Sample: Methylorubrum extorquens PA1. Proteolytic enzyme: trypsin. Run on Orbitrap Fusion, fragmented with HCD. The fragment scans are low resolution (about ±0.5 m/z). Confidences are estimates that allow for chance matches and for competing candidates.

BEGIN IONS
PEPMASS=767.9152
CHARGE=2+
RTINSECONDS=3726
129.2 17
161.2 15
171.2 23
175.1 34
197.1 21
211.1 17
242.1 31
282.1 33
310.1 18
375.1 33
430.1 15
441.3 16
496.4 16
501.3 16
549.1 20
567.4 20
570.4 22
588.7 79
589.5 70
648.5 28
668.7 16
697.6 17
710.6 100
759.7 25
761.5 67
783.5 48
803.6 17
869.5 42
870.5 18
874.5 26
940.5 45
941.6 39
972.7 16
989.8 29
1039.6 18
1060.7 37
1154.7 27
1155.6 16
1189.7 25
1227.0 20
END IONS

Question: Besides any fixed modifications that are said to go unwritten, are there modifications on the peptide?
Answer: No, nothing to report.

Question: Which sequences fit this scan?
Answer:
1) VPLADVASPDNLAPR, probability 99%

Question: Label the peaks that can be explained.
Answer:
  175.1 y1
  570.4 y5
  869.5 y8
  940.5 y9
  1039.6 y10
  1154.7 y11
  197.1 b2
  310.1 b3
  496.4 b5
  648.5 b7-H2O
  282.1 a3
  567.4 a6
  759.7 precursor-NH3(2+)
  870.5 y8 13C
  1155.6 y11 13C